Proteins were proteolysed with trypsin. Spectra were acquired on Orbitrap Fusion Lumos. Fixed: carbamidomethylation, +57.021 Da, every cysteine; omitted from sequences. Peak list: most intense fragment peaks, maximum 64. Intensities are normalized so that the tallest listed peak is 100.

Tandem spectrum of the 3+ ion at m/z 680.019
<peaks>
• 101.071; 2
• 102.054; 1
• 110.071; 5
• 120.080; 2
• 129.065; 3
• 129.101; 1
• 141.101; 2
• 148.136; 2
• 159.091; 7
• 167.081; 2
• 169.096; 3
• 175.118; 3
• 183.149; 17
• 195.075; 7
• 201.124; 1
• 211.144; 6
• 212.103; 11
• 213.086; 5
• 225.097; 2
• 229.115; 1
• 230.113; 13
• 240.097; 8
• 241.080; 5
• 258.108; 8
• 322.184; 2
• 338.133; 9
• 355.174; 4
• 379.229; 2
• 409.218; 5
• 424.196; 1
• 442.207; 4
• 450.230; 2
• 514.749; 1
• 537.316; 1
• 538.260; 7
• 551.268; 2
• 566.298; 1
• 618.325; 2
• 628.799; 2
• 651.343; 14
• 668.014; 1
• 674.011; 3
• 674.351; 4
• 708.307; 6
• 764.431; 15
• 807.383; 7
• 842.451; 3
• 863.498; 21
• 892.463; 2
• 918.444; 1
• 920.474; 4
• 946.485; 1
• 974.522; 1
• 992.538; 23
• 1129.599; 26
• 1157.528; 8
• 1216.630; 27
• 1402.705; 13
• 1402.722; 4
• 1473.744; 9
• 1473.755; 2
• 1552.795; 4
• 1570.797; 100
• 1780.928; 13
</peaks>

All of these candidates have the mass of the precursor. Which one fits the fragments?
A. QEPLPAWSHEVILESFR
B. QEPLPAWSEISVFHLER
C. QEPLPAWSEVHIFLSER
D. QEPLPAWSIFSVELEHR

A, QEPLPAWSHEVILESFR.

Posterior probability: 99%
Labelled peaks: 1570.797 y(13); 1216.630 y(10); 1129.599 y(9); 992.538 y(8); 863.498 y(7); 183.149 int. PL-CO; 764.431 y(6); 651.343 y(5); 1780.928 y(15); 230.113 a(2); 1402.705 y(11); 1473.744 y(12); 338.133 b(3)-NH3; 240.097 b(2)-H2O; 258.108 b(2); 1157.528 b(10)-H2O; 538.260 y(4); 159.091 immonium W; 211.144 int. PL; 708.307 int. PAWSHE; 409.218 y(3); 110.071 immonium H; 241.080 b(2)-NH3; 674.351 precursor-H2O+++ M+1; 355.174 int. PAW; 442.207 int. PAWS; 1552.795 y(13)-H2O; 169.096 int. PA; 175.118 y(1); 842.451 y(14)++; 674.011 precursor-H2O+++; 225.097 int. SH; 141.101 int. PA-CO; 120.080 immonium F; 101.071 a(1); 618.325 b(6)-H2O; 628.799 b(11)-H2O++; 322.184 y(2); 450.230 b(4)-H2O; 514.749 b(9)-H2O++; 201.124 int. EV-CO; 974.522 y(8)-H2O; 102.054 immonium E; 229.115 int. EV; 946.485 y(16)-H2O++